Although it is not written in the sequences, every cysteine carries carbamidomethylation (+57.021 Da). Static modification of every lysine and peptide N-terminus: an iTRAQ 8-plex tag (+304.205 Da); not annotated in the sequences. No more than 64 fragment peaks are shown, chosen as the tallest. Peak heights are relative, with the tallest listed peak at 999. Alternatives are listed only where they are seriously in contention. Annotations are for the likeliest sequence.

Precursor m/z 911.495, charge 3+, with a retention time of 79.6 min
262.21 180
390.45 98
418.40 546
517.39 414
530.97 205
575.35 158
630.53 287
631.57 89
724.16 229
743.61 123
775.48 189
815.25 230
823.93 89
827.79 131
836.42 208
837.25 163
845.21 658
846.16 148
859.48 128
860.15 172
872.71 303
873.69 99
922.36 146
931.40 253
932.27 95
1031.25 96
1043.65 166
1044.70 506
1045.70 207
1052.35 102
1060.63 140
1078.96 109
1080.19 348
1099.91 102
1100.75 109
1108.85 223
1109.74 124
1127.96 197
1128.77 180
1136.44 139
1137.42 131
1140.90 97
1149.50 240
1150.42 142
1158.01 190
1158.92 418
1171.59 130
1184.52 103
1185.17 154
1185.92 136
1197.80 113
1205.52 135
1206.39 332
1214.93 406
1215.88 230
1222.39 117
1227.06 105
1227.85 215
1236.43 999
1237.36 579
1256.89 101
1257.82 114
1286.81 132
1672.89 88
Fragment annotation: y2 +SR 262.21, y5 +LAE 575.35, y7 +AE 775.48, y9 +ER 1060.63, y9 2+ 530.97, y12 2+ +RTE 724.16, y14 2+ +LE 845.21, y18 2+ 1052.35, y19 2+ +I 1108.85, b1 +L 418.40, b2 +V 517.39, b3 +I 630.53, b4 +I 743.61, b5 +E 872.71, b7 +GD 1044.70, b9 +LE 1286.81, b12 +RTE 1672.89, b17 2+ 1136.44, b19 2+ +AE 1236.43, a1 390.45, y16 2+ or y8 931.40, b18 2+ or y10-H2O 1171.59, b3 isotope 631.57, b5 isotope 873.69, b7 isotope 1045.70
Candidates, best first:
1. LVIIEGDLERTEERAELAESR (prob. 99%)
Calculated mass: 2731.4659 Da | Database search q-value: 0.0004 | Observed mass: 2731.463 Da | Stretches of unproven order: G6-D7, L8-E9, R10-E12, E13-R14, A15-E16, A18-E19, S20-R21

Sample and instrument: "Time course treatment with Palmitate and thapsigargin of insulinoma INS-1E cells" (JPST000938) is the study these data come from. The specimen is from Rattus rattus. Conditions of this sample: material: INS-1E insulinoma cells; strain: INS-1E. Peptides were produced with trypsin as the protease. Data were collected with CID fragmentation on LTQ Orbitrap Velos. Fragments were measured at unit resolution, so match them within 0.5 m/z.